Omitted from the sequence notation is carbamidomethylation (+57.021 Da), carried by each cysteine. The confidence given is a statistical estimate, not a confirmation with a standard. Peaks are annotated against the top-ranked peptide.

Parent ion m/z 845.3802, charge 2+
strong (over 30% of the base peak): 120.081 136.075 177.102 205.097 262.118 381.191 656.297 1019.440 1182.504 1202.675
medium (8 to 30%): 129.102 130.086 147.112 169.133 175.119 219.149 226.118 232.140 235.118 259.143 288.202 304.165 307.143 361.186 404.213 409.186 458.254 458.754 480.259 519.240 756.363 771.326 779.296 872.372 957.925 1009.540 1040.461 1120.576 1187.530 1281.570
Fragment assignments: immonium F at 120.08, b3 at 262.12, y10 at 1182.50, a2 at 177.10, b2 at 205.10, y9 at 1019.44, a4 at 381.19, immonium Y at 136.08, y6 at 656.30, y8 at 872.37, y1 at 147.11, y11 at 1281.57, y1-H2O at 129.10, b4 at 409.19, y4 at 404.21, y5 at 519.24, y7 at 771.33, internal GFV at 304.17, y1-NH3 at 130.09
Shortlist:
1. GFGFVYFTDHDAADK, 99%
Calculated monoisotopic mass: 1688.7471 Da | Precursor error: -0.7 ppm | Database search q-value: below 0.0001 | Precursor neutral mass: 1688.746 Da

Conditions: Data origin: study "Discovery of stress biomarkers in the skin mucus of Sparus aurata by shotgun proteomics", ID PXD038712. In terms of species, the sample is from Sparus aurata. Conditions of this sample: material: skin mucus; treatment: hypoxia. The peptides come from proteins digested with trypsin. MS used: Q Exactive.